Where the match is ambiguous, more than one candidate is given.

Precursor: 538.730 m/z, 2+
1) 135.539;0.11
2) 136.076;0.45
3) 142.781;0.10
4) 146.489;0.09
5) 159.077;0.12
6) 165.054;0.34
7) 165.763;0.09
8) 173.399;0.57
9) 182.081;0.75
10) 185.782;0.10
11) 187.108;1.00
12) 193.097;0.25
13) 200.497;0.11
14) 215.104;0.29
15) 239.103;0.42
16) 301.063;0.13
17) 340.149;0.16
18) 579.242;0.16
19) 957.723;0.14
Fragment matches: 182.081 is y1+ +Y | 239.103 is y2+ +G | 340.149 is y3+ +T | 215.104 is b2+ +DV | 579.242 is b5+ +SNY | 187.108 is a2+ | 159.077 is internal GT | 136.076 is imm. Y
What it could be:
1. DVSNYGTTGY 99%
Modified residues: none
Elemental formula: C46H65N11O19
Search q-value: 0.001
Source protein: Heme-binding protein A (hbpA, A0A0D8FTQ9)
Taxon: Ferrimicrobium acidiphilum
Neutral mass: 1075.445 Da
Peptide ends: one end was not made by the enzyme

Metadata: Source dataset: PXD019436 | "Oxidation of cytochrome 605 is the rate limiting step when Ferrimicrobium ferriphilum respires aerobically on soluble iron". The biological material was derived from Ferrimicrobium acidiphilum DSM 19497. Recorded for this sample: run type: fraction series; strain: DSM 19497; material: cells; fraction: basic reverse phase fraction 03. Digest: trypsin. Tandem mass spectra were obtained on Orbitrap Fusion by means of HCD fragmentation.